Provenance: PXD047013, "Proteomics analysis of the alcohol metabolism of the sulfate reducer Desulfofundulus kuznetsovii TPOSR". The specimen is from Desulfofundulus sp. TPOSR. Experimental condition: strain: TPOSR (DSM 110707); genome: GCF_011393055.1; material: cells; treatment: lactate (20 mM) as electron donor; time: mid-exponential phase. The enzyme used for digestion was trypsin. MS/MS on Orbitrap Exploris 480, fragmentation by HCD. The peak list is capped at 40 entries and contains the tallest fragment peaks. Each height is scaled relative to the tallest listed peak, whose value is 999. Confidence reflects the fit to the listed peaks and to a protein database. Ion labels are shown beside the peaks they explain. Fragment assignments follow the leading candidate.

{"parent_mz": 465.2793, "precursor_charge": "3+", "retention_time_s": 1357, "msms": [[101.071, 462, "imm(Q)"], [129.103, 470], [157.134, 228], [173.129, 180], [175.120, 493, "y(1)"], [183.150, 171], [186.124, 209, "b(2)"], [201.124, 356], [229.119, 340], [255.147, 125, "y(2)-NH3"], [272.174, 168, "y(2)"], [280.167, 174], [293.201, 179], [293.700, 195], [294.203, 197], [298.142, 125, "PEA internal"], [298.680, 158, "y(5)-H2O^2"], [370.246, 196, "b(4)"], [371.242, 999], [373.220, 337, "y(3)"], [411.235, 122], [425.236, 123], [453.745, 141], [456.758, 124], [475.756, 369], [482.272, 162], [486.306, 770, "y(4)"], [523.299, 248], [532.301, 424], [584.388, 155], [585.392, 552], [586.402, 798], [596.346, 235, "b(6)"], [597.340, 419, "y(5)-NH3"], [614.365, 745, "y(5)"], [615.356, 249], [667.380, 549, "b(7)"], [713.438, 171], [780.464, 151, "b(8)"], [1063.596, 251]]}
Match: GKALPEALQITPR
How sure: high, 99%
Alternative assignments: -
Modifications: none
Chemical formula: C62H108N18O18
Theoretical neutral mass: 1392.8089 Da
Precursor error: +5.1 ppm
Share of listed intensity explained: 41%
Backbone bonds with an ion: 9 of 12
Protein match: Nitrogen fixation protein NifU (SAMN02745219_02249, A0A1M6I8N6)
Residues whose order the peaks leave open: G1-K2, A3-L4, P5-E6